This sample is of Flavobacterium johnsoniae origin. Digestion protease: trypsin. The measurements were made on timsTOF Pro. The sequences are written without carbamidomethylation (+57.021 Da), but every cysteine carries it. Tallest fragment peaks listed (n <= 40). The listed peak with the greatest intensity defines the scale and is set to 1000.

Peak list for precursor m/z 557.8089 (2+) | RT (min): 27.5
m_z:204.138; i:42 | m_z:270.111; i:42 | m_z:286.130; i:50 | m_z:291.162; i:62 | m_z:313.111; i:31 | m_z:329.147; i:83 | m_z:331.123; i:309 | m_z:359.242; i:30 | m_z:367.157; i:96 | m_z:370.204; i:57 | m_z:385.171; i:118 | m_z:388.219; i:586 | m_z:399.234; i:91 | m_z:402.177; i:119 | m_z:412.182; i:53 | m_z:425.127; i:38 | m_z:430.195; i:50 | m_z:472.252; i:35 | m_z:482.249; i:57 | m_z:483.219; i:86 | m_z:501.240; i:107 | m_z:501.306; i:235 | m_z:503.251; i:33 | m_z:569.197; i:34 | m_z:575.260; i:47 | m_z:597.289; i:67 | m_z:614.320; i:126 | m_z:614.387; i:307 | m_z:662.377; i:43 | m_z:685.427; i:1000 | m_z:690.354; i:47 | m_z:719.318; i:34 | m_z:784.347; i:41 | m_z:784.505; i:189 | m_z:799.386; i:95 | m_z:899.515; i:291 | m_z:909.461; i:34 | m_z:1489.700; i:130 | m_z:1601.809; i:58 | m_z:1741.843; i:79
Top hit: TNDVAILPSGK - very high, 99%
Mods: none
Elemental formula: C48H83N13O17
Precursor error: +0.2 ppm
Explained intensity: 73%
Cleavages seen: 8 of 10
Neutral mass: 1113.603 Da
Residues the ladder does not order: T1-N2, G10-K11
Peaks accounted for:
| m/z | ion |
|---|---|
| 204.138 | y2 |
| 291.162 | y3 |
| 313.111 | b3-H2O |
| 329.147 | NDV internal |
| 331.123 | b3 |
| 370.204 | y4-H2O |
| 388.219 | y4 |
| 412.182 | b4-H2O |
| 430.195 | b4 |
| 483.219 | b5-H2O |
| 501.240 | b5 |
| 501.306 | y5 |
| 597.289 | b6-NH3 |
| 614.320 | b6 |
| 614.387 | y6 |
| 685.427 | y7 |
| 784.505 | y8 |
| 899.515 | y9 |